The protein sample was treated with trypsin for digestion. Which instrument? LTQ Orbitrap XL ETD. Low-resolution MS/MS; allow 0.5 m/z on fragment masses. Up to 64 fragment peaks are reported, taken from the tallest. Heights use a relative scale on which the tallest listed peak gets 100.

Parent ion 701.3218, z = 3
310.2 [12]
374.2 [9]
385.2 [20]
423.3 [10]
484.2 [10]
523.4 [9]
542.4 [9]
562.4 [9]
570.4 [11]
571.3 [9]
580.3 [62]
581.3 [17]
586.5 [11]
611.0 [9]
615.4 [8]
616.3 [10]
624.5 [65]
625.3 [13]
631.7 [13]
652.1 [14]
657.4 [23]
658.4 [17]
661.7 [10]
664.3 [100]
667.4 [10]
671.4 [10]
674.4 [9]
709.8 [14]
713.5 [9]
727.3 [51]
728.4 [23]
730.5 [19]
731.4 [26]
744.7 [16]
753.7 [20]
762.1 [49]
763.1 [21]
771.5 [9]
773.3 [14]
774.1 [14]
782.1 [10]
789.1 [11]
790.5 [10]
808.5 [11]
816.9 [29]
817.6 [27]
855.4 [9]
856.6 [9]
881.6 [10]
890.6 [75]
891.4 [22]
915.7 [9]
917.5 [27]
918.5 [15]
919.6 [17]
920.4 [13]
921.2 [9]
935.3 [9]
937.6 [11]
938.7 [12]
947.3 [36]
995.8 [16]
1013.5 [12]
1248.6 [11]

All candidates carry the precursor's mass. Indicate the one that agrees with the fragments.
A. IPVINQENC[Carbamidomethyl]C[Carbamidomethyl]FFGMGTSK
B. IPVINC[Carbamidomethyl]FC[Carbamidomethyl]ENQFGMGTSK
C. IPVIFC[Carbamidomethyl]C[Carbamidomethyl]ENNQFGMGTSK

Candidate C, IPVIFC[Carbamidomethyl]C[Carbamidomethyl]ENNQFGMGTSK.

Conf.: 0.99
Peak identities: b7 (890.6); b10 2+ (624.5); y6 (580.3); y7 (727.3); b12 2+ (762.1); y7 M+1 (728.4); b6 (730.5); y6 M+1 (581.3); b3 (310.2); b5 (570.4); b4 (423.3); b13 2+ (790.5); y5 (523.4); y10 2+ or a5 (542.4); y4-H2O (374.2); b16 2+ (935.3); y8 (855.4)